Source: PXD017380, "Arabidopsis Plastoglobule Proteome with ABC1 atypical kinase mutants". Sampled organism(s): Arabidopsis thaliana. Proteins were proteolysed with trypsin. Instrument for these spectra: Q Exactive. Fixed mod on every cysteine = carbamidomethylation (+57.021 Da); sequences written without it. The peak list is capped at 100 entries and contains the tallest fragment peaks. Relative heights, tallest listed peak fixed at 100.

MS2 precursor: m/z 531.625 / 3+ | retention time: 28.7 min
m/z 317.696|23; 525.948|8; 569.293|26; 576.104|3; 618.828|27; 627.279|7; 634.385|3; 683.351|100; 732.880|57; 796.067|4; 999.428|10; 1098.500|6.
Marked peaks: 317.696 y5++; 525.948 parent-NH3+++; 569.293 y9++; 618.828 y10++; 634.385 y5; 683.351 y11++; 732.880 y12++
Interpretation: KVEVWTTDGRFVR (strong)
Modified residues: none
Calculated monoisotopic mass: 1591.8471 Da
Matched intensity: 89%
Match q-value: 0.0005
Stretches of unproven order: W5-D8, G9-R13